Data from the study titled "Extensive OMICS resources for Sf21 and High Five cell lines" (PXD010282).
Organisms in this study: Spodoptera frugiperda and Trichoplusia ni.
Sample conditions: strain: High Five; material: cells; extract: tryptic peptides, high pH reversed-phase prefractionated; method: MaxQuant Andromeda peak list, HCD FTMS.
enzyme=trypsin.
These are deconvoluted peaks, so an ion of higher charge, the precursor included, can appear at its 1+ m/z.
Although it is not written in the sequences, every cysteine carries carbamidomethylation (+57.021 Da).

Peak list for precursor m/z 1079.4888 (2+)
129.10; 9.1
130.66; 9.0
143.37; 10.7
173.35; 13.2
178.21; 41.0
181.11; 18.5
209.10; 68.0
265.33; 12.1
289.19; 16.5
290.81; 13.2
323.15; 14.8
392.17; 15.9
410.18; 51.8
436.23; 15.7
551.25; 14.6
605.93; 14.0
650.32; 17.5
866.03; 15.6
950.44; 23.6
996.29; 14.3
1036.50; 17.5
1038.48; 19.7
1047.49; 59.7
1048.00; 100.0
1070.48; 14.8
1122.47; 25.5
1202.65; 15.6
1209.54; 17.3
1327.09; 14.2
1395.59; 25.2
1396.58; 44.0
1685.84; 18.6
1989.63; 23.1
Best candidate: HAGGSPSAGIDGDSGEIVDM(+15.99)AAK
ID confidence: 0.99
Alternatives: none close
Modifications: oxidation on M20
Elemental formula: C87H140N26O36S
Monoisotopic mass: 2156.9644 Da
Error: -0.6 ppm
Bonds covered: 11 of 22
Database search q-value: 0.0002
Protein: T-complex protein 1 subunit gamma (LOC113503333, A0A7E5WJN2)
Organism: Trichoplusia ni
Order taken from the database: H1-A2, P6-D11, G12-D13, G15-E16, A21-K23
Identified fragments:
- y1-H2O, 129.10
- a2, 181.11
- b2, 209.10
- y3, 289.19
- b4, 323.15
- b5-H2O, 392.17
- b5, 410.18
- y4, 436.23
- y5, 551.25
- y6, 650.32
- b11, 950.44
- y10, 1036.50
- precursor-H2O 2+, 1070.48
- b13, 1122.47
- b14, 1209.54
- b16, 1395.59